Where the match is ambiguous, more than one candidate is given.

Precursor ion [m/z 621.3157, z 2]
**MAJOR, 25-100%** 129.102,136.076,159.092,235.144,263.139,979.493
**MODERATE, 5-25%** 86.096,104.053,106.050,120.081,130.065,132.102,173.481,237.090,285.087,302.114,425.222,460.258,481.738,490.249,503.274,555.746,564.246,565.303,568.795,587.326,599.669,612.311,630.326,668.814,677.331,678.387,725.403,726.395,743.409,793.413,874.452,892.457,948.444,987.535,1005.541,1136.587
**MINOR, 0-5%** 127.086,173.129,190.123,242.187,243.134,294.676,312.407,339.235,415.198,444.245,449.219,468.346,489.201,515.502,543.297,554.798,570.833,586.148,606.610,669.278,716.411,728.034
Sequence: YVWDIKSIMS
Estimated confidence: high
Theoretical neutral mass: 1240.6162 Da
Bonds covered: 7 of 9
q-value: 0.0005
Organism: Homo sapiens
Observed mass: 1240.617 Da
Order not shown by the fragments: Y1-V2, K6-S7
What each peak is: 86.10 [L/I immonium], 104.05 [M immonium], 106.05 [y1], 136.08 [Y immonium], 159.09 [W immonium], 235.14 [a2], 237.09 [y2], 242.19 [internal IK], 263.14 [b2], 302.11 [internal WD], 415.20 [internal WDI], 444.25 [internal DIKS], 449.22 [b3], 460.26 [internal KSIM], 481.74 [y8-NH3 2+], 490.25 [y8 2+], 503.27 [b8 2+], 543.30 [internal WDIK], 564.25 [b4], 565.30 [y5], 568.80 [b9 2+], 612.31 [precursor-H2O 2+], 677.33 [b5], 678.39 [y6], 793.41 [y7], 874.45 [b7-H2O], 892.46 [b7], 979.49 [y8], 987.54 [b8-H2O], 1005.54 [b8], 1136.59 [b9]

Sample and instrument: Organism of origin: Homo sapiens. Sample conditions: run type: fraction series; strain: SK-N-MC expressing HLA-A*02:01; material: cells; health: Ewing sarcoma; treatment: interferon gamma; dose: 100 IU/mL; time: 24 h; extract: HLA class I peptides (bb7.2 immunoprecipitation); fraction: 2. Digestion protocol: none (no protease). MS instrument: Orbitrap Fusion | fragmentation: HCD.